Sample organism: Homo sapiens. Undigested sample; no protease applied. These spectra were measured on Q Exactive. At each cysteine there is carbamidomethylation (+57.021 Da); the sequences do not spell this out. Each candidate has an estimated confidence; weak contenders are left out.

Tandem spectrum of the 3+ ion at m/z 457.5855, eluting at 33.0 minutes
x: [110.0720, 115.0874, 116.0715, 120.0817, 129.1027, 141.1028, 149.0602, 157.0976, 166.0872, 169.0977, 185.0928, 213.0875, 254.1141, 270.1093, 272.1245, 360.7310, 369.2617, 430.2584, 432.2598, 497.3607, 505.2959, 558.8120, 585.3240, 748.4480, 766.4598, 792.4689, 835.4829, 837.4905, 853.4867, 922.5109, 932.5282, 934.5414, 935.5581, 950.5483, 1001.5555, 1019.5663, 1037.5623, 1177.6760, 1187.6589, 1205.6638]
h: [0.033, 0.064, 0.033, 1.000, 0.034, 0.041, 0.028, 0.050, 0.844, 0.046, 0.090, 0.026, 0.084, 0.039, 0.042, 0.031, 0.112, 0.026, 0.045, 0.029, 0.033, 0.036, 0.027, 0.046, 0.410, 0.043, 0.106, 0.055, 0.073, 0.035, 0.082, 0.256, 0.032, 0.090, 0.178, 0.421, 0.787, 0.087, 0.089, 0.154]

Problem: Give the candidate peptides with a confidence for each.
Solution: RLVKGPDPSSPAF
How sure: 99%

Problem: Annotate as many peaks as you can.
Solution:
120.0817 → Imm-F
141.1028 → int. PA-CO
157.0976 → int. PS-CO
166.0872 → y1
169.0977 → int. PA
185.0928 → int. PS
213.0875 → int. PD
254.1141 → int. PSS-H2O
270.1093 → int. GPD
272.1245 → int. PSS
369.2617 → b3
432.2598 → b8++
497.3607 → b4
558.8120 → b11-H2O++
748.4480 → b7-H2O
766.4598 → b7
932.5282 → b9-H2O
950.5483 → b9
1019.5663 → b10-H2O
1037.5623 → b10
1177.6760 → a12
1187.6589 → b12-H2O
1205.6638 → b12

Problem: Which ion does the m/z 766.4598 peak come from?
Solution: You are looking at b7 at m/z 766.4598, which corresponds to the first 7 residues (RLVKGPD), charge 1+.

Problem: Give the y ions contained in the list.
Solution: y1.

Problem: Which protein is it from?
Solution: Thrombospondin-1 (THBS1, P07996), residues 47 to 59.